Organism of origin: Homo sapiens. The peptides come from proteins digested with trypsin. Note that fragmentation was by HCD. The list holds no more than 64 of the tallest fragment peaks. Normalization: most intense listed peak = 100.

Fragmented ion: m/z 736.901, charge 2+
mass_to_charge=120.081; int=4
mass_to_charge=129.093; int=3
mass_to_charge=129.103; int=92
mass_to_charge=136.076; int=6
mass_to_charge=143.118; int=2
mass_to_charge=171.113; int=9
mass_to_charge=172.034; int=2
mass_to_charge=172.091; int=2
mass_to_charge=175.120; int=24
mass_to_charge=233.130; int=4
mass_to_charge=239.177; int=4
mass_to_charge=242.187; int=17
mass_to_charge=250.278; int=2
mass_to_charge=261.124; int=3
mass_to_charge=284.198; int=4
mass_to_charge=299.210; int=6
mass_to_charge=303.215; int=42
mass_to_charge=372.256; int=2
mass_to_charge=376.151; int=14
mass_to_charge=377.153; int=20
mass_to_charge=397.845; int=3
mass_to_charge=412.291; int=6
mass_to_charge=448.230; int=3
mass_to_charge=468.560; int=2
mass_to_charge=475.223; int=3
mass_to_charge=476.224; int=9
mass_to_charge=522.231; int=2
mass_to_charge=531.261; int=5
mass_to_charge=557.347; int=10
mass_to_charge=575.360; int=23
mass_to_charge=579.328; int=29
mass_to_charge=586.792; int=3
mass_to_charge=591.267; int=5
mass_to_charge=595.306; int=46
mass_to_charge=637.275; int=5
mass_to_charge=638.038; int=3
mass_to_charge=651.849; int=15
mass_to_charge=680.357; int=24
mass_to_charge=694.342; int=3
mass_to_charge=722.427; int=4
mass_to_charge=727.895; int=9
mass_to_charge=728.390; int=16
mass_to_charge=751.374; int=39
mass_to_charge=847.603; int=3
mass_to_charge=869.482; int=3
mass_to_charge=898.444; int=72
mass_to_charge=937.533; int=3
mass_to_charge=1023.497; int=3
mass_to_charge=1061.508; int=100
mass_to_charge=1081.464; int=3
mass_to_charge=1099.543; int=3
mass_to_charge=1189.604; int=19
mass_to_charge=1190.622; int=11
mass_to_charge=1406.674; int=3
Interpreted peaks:
- y1 +R, 175.120
- y2 +K, 303.215
- y4 +FE, 579.328
- y6 +GD, 751.374
- y7 +F, 898.444
- y8 +Y, 1061.508
- y8²⁺, 531.261
- y9 +K, 1189.604
- y9²⁺, 595.306
- y10²⁺ +L, 651.849
- y11²⁺ +G, 680.357
- b2 +IG, 171.113
- b3 +L, 284.198
- b4 +K, 412.291
- b5 +Y, 575.360
- b6 +F, 722.427
- y9-NH3²⁺, 586.792
- b5-H2O, 557.347
- a2, 143.118
- prec-H2O²⁺, 727.895
- prec-NH3²⁺, 728.390
- internal-LK, 242.187
- internal-GLK, 299.210
- imm F, 120.081
- imm Y, 136.076
Peptide: IGLKYFGDFEKR
Match probability: 0.99
Mods: none
Molecular formula: C70H105N17O18
Explained intensity: 71%
Protein match: DNA polymerase beta (POLB, P06746)
Residues: 138-149
Organism: Homo sapiens
Precursor neutral mass: 1471.787 Da